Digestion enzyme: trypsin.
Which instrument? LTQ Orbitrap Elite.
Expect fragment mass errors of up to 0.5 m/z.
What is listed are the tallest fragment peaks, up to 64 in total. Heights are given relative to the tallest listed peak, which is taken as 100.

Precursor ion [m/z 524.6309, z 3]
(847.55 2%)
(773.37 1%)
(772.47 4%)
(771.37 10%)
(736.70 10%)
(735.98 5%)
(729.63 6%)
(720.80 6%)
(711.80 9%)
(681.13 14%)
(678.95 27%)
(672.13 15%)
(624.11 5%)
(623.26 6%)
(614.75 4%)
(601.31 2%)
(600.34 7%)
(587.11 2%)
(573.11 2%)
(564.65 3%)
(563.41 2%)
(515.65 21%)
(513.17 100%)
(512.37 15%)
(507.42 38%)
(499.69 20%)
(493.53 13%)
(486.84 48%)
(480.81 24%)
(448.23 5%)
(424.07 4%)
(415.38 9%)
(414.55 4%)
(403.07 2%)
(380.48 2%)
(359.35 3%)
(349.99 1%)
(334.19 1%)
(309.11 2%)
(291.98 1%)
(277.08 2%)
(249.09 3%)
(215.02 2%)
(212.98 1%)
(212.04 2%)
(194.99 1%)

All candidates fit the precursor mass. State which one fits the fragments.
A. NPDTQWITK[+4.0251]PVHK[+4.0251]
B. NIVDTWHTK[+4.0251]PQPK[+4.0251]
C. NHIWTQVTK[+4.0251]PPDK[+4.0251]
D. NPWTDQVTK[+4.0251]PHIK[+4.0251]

A. The counts of b and y ions that match are 9 for A, 4 for B, 2 for C and 7 for D.

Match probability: 99%
Assignments: 359.35 -> y6²⁺; 623.26 -> y10²⁺; 681.13 -> y11²⁺; 729.63 -> y12²⁺; 486.84 -> y12³⁺; 212.04 -> b2; 711.80 -> b12²⁺; 672.13 -> y11-H2O²⁺; 480.81 -> y12-H2O³⁺